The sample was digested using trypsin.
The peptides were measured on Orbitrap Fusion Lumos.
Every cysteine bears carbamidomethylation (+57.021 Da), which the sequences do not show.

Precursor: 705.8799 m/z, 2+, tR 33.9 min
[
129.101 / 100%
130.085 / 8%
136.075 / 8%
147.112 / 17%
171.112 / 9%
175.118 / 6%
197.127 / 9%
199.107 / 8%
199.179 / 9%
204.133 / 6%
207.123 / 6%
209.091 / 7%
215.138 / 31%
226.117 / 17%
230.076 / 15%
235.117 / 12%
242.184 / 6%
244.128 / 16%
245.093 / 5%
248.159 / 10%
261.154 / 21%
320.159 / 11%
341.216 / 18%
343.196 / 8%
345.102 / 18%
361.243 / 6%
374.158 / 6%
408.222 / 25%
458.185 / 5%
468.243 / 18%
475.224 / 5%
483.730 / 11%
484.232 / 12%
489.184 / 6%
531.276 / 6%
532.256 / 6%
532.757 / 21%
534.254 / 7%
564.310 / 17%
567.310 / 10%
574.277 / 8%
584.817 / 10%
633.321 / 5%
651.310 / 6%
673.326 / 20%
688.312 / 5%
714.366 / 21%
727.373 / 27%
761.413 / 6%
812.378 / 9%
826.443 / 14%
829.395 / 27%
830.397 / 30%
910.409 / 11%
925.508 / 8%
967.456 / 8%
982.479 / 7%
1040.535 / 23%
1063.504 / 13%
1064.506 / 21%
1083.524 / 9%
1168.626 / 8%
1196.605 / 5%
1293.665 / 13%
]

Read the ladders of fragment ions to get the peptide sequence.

Precursor m/z 705.8799, charge 2+, neutral mass 1409.745 Da.

y fragments, read from the C-terminus, starting with one water and one proton (19.018):
y1 147.112: +128.094 = K
y2 261.154: +114.042 = N
y3 408.222: +147.068 = F
y(n) 564.310: +156.088 = perhaps R, or G + V (order unknown)
y(n) 727.373: +163.063 = Y
y(n) 826.443: +99.070 = V
y(n) 925.508: +99.065 = V
y(n) 1040.535: +115.027 = D
y(n) 1168.626: +128.091 = K
What is left from the last y ion to MH+: 242.13 = perhaps E + L/I, or K + N (order unknown)

From these steps alone: <gap 242.13>KDVVY<gap 156.088>FNK.

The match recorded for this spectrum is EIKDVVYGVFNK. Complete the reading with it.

242.13: EI, 242.127 by calculation
156.088: GV, 156.090 by calculation
The whole peptide comes to 1409.755 Da, against 1409.745 measured.

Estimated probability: 99%
Interpreted peaks: y1-H2O 129.101, y1-NH3 130.085, imm Y 136.075, y1 147.112, a2 215.138, y2-NH3 244.128, y2 261.154, internal-VYG 320.159, internal-KDV 343.196, y3 408.222, b4-H2O 468.243, y5 564.310, b5-H2O 567.310, y10++ 584.817, y6 727.373, y7 826.443, y8 925.508, y9 1040.535, y10 1168.626